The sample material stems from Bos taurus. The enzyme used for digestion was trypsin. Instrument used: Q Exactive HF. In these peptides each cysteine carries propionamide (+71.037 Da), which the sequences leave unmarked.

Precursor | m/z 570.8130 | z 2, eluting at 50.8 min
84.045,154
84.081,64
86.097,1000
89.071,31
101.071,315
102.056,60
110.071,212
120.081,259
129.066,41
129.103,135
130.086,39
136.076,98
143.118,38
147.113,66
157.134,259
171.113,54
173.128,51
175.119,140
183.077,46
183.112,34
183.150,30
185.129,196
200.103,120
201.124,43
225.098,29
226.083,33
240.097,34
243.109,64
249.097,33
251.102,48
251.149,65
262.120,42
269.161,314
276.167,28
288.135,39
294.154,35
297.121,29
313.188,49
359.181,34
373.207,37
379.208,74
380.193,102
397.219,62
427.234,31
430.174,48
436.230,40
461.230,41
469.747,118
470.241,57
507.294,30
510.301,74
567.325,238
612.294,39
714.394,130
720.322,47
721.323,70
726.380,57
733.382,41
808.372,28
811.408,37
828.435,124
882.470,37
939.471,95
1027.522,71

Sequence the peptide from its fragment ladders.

The precursor at m/z 570.8130, charge 2+, has a neutral mass of 1139.611 Da.

Starting from water plus a proton (19.018), the y series reads from the C-terminus:
y2 269.161: +250.143 = a gap that may be H + L/I (this step gives no order)
y3 397.219: +128.058 = Q
y4 510.301: +113.082 = L/I
y5 567.325: +57.024 = G
y6 714.394: +147.069 = F
y7 828.435: +114.041 = N
y9 1027.522: +199.087 = a gap that may be A + Q (this step gives no order)
Gap from the last y ion to MH+: 113.10 = L/I

For the b series, read from the N-terminus and start from a proton (1.007):
b2 185.129: +184.122 = a gap that may be A + L/I (this step gives no order)
b3 313.188: +128.059 = Q
b4 427.234: +114.046 = N

The complement of y 1027.522 lies 71.02 from b 185.129: A

The steps fix LAQNFGLQ<gap 250.143>, where a mass stands for residues that they leave open. Each L may be isoleucine.

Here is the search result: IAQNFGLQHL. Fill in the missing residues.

HL weighs 250.143, for the gap of 250.143.
Whole peptide: calculated 1139.609 Da, measured 1139.611.

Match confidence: 99%
Ions assigned: imm(Q-17) at 84.045; imm(L/I) at 86.097; imm(Q) at 101.071; imm(H) at 110.071; imm(F) at 120.081; internal GL-28 at 143.118; a2 at 157.134; internal GL at 171.113; b2 at 185.129; internal AQ at 200.103; internal QN at 243.109; y2-18 at 251.149; internal NF at 262.120; y2 at 269.161; b3 at 313.188; y3-18 at 379.208; y3-17 at 380.193; y3 at 397.219; b4 at 427.234; internal GLQH at 436.230; y8-17^2+ at 470.241; y4 at 510.301; y5 at 567.325; y6 at 714.394; y7-17 at 811.408; y7 at 828.435; y8-17 at 939.471; y9 at 1027.522